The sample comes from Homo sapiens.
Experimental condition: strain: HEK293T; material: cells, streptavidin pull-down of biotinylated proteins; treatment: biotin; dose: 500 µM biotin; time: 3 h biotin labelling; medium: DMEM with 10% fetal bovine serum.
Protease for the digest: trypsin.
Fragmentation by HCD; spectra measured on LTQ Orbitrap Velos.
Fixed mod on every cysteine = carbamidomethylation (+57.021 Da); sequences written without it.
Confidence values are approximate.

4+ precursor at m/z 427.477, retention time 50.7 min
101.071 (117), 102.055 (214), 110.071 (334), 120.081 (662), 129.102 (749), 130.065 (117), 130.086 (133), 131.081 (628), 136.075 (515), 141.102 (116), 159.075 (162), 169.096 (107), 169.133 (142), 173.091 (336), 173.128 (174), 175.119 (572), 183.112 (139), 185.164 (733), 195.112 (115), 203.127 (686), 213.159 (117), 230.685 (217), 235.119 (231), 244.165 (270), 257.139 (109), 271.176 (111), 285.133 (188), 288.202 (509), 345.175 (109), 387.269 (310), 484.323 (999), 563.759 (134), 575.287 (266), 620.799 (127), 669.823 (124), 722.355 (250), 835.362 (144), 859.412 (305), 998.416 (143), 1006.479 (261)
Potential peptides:
1. KSEAEFRDYPPVLR, fairly confident
Bonds covered: 6 of 13 | Protein match: Transcription elongation factor SPT6 (SUPT6H, Q7KZ85) | Protein positions: 898-911 | Protein's organism: Homo sapiens | Neutral mass: 1705.879 Da
Ions assigned:
- y4, 484.323
- imm(F), 120.081
- y1, 175.119
- imm(Y), 136.075
- y2, 288.202
- b3++, 173.091
- y3, 387.269
- imm(E), 102.055
- b9++, 563.759
- y2-NH3, 271.176
- b3, 345.175
Another precursor seems to contribute: VLSAPPHFHFGQTNR, charge 4, m/z 427.72; its peaks: b2 213.159, y5 575.287, y6 722.355, y7 859.412, y8 1006.479